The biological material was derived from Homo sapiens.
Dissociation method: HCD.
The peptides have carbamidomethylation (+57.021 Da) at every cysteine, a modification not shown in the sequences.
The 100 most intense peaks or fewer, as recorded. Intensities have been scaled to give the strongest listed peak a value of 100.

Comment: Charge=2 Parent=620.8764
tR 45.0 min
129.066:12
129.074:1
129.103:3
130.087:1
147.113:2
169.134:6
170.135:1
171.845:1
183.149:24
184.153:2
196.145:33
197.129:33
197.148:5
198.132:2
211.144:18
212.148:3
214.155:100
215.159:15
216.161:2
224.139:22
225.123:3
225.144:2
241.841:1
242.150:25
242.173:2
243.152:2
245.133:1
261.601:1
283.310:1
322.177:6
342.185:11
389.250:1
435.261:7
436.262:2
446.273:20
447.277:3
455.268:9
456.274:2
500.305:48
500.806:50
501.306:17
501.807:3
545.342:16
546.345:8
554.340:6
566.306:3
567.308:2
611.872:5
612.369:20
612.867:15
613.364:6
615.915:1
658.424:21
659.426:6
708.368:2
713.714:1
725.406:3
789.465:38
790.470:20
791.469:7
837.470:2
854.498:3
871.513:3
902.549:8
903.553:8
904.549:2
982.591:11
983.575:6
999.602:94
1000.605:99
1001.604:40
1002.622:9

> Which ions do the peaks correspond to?
214.155 a2+; 1000.605 y9+ 13C; 999.602 y9+; 500.806 y9++ 13C; 500.305 y9++; 1001.604 y9+ 13C2; 789.465 y7+; 242.150 b2+; 183.149 int. IP-CO; 224.139 b2-H2O+; 658.424 y6+; 790.470 y7+ 13C; 612.369 prec-NH3++; 446.273 y4+; 211.144 int. IP; 501.306 y9++ 13C2; 545.342 y5+; 612.867 prec-NH3++ 13C; 215.159 a2+ 13C; 342.185 int. PIM; 455.268 int. IPIM; 546.345 y5+ 13C; 902.549 y8+; 903.553 y8+ 13C; 791.469 y7+ 13C2; 435.261 b4-NH3+; 659.426 y6+ 13C; 554.340 int. PIMLV; 613.364 prec-NH3++ 13C2; 322.177 b3-NH3+; 611.872 prec-H2O++; 129.103 y1-H2O+; 447.277 y4+ 13C; 501.807 y9++ 13C3; 212.148 int. IP 13C; 225.123 b2-NH3+; 566.306 b5-NH3+; 456.274 int. IPIM 13C; 243.152 b2+ 13C; 184.153 int. IP-CO 13C; 904.549 y8+ 13C2; 436.262 b4-NH3+ 13C; 567.308 b5-NH3+ 13C; 147.113 y1+; 216.161 a2+ 13C2; 225.144 b2-H2O+ 13C; 130.087 y1-NH3+; 245.133 int. IM; 389.250 y3+

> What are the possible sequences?
QIPIMLVGNKK (confidence 0.99)

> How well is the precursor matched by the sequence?
Calculated m/z 620.8759 implies an error of +0.8 ppm.

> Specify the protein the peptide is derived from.
GTP-binding protein Rheb (RHEB, Q15382), residues 111 to 121.

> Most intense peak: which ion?
Ion: a2+. m/z: 214.155. Corresponds to the first 2 residues (QI), charge 1+, minus CO.

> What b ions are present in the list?
b2.